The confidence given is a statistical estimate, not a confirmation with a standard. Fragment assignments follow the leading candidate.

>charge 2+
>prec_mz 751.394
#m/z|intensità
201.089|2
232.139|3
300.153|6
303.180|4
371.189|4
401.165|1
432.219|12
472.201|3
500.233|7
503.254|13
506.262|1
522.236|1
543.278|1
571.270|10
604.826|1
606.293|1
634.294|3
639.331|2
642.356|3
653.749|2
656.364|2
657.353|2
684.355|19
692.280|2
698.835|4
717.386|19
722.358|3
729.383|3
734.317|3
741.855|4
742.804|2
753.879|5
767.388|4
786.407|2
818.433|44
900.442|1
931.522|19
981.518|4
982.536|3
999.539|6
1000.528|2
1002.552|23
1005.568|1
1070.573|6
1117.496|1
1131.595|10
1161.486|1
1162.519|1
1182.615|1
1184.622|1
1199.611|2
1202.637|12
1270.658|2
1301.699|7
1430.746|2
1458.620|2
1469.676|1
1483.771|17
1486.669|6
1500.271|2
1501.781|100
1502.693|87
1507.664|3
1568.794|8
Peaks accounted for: 232.14 y2 +GR, 303.18 y3 +A, 432.22 y4 +E, 503.25 y5 +A, 717.39 y6 +K(hib), 818.43 y7 +T, 931.52 y8 +L, 1002.55 y9 +A, 1131.60 y10 +E, 1202.64 y11 +A, 1301.70 y12 +V, 1430.75 y13 +E, 201.09 b2 +AE, 300.15 b3 +V, 371.19 b4 +A, 500.23 b5 +E, 571.27 b6 +A, 684.36 b7 +L, 999.54 b9 +TK(hib), 1070.57 b10 +A, 1199.61 b11 +E, 1270.66 b12 +A, 1184.62 y11-H2O, 642.36 y12-H2O++, 767.39 b8-H2O, 981.52 b9-H2O, 543.28 a6, 1501.78 prec
Peptide call: AEVAEALTK(hib)AEAGR, good, 90%
Mods: hydroxyisobutyrylation on K9 | Intensity explained: 65% | Cleavages seen: 12 of 13 | Protein's organism: Mus musculus | Measured neutral mass: 1500.773 Da

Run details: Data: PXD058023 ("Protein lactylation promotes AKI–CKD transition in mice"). Source organism: Mus musculus. Recorded for this sample: material: kidney. The protease here was trypsin. The instrument was timsTOF Pro. Processing: isotope clusters collapsed and converted to charge 1; other peaks left as measured.